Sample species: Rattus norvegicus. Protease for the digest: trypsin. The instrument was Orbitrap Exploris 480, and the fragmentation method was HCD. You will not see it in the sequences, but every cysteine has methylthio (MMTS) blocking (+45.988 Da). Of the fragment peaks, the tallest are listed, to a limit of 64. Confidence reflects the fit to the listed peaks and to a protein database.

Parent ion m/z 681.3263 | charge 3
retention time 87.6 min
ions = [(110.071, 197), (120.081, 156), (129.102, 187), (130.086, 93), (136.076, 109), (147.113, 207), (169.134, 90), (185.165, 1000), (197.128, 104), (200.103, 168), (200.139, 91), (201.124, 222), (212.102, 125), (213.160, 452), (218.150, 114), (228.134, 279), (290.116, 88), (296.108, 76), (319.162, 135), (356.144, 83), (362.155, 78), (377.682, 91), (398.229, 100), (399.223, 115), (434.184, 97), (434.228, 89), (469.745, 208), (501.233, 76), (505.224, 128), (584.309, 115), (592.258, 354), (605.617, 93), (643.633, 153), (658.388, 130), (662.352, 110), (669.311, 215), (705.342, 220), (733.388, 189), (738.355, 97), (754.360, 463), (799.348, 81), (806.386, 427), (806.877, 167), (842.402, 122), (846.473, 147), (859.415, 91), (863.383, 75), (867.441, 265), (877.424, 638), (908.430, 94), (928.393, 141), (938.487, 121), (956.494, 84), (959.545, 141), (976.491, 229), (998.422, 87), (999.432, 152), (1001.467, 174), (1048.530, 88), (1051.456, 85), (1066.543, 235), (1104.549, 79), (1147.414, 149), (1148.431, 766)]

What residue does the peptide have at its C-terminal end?
Lysine, written K.

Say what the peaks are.
Imm-H (110.071) | y1-H2O (129.102) | y1-NH3 (130.086) | y1 (147.113) | a2 (200.139) | y2-NH3 (201.124) | y2 (218.150) | b2 (228.134) | y8^2 (398.229) | y10^2 (501.233) | y17^3 (605.617) | y18^3 (643.633) | y7 (658.388) | b6-H2O (662.352) | y14^2 (738.355) | y15^2 (806.877) | y16^2 (842.402) | b16^2 (863.383) | y10 (1001.467)

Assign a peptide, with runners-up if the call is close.
INMAHLCIVGCHAVNGVAK
Probability correct: 99%